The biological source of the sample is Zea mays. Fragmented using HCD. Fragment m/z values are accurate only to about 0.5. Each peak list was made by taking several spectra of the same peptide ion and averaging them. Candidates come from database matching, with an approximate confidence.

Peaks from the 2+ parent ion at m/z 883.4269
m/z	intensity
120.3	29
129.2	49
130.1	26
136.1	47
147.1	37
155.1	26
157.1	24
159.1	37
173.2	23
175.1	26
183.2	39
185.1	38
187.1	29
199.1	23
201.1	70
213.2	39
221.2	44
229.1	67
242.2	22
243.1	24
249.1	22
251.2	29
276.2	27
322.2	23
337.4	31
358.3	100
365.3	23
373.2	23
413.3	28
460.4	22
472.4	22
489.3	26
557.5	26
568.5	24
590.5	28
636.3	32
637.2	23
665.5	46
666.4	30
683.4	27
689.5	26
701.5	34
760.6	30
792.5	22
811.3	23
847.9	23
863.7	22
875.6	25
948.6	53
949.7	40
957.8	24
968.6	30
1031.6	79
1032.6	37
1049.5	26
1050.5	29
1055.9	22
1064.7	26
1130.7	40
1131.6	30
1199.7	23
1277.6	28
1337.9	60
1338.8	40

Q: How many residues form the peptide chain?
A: Residue count: 15.

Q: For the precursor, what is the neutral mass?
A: The expression (m/z − 1.00728) × 2 evaluates to 1764.839 Da.

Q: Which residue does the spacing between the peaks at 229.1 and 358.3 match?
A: The gap amounts to 129.2; the matching residue is glutamate (E) at residue mass 129.0.

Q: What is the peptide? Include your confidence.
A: DLEMFVGVDAVQEWK (0.99)

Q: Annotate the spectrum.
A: 358.3: b3 | 1031.6: y9 | 201.1: a2 | 229.1: b2 | 129.2: y1-H2O | 1130.7: y10 | 147.1: y1 | 159.1: Imm-W | 1032.6: y9 13C | 636.3: b5 | 1131.6: y10 13C | 760.6: y6 | 120.3: Imm-F | 1277.6: y11 | 590.5: y4 | 489.3: b4 | 1049.5: a10 | 689.5: y5 | 875.6: y7 | 792.5: b7

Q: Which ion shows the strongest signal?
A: Ion: b3. m/z: 358.3. Corresponds to the first 3 residues (DLE), charge 1+.